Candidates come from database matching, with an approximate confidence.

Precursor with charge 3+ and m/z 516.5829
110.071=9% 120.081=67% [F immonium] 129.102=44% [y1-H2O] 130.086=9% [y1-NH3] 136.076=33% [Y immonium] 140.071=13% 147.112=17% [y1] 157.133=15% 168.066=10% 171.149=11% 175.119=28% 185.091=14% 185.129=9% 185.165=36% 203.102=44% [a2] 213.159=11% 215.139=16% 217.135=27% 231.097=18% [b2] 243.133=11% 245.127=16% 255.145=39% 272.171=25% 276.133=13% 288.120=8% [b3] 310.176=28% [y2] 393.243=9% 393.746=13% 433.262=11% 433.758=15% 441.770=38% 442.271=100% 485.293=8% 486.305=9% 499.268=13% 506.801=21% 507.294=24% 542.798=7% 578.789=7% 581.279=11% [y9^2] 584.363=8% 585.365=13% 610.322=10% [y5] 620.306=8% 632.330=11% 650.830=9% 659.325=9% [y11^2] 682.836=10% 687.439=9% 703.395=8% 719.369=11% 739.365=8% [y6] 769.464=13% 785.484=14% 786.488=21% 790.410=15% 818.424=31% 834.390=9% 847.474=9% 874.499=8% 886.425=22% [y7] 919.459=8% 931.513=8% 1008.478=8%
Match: TEGVFQFEGKDYK 0.99
Mass error: -2.3 ppm; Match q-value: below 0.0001; Protein match: Cytoplasmic aconitate hydratase (A0A7M7TAC9); Position in protein: 414-426; Taxon: Nasonia vitripennis; Observed mass: 1546.727 Da

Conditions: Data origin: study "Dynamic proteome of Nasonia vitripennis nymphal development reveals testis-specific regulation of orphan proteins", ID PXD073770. The sample comes from Nasonia vitripennis. The digest was prepared with trypsin. Instrument = Q Exactive HF.